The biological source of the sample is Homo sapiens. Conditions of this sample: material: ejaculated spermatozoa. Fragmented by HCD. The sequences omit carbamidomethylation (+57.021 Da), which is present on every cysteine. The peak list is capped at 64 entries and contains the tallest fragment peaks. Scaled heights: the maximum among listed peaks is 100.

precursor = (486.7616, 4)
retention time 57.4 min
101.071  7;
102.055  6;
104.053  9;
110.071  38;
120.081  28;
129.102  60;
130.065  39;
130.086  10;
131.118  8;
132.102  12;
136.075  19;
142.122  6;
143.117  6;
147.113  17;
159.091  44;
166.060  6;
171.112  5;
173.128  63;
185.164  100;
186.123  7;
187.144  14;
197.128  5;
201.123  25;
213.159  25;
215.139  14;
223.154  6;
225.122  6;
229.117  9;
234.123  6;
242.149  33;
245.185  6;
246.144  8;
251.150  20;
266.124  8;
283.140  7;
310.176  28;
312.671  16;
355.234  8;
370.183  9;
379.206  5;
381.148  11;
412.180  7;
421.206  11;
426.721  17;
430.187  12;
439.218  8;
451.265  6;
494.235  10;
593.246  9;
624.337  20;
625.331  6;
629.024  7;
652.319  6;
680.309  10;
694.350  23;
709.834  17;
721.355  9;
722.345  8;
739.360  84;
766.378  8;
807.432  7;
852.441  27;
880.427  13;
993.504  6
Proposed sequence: VLTVLHQDWLN[Deamidated]GKEYK
P(correct): 99%
Chemical formula: C90H138N22O26; Calculated monoisotopic mass: 1943.0153 Da; Error: +1.0 ppm; Cleavages seen: 9 of 15; Stretches of unproven order: V1-L2, T3-V4, H6-W9, G12-K13
Fragment matches: imm Q at 101.071, imm E at 102.055, imm H at 110.071, y1-H2O at 129.102, y1-NH3 at 130.086, imm Y at 136.075, y1 at 147.113, imm W at 159.091, int. TV-CO at 173.128, a2 at 185.164, int. GK at 186.123, int. LT-CO at 187.144, int. LT-H2O at 197.128, int. TV at 201.123, b2 at 213.159, int. LT at 215.139, int. LH-CO at 223.154, int. LN[Deamidated] at 229.117, int. LH at 251.150, int. HQ at 266.124, y2 at 310.176, y5 2+ at 312.671, y6 2+ at 370.183, int. LHQ at 379.206, int. HQD at 381.148, y3-H2O at 421.206, y7 2+ at 426.721, y3 at 439.218, int. TVLH at 451.265, int. LHQD at 494.235, y5 at 624.337, y11 2+ at 709.834, y6-H2O at 721.355, y6 at 739.360, y12 2+ at 766.378, y7 at 852.441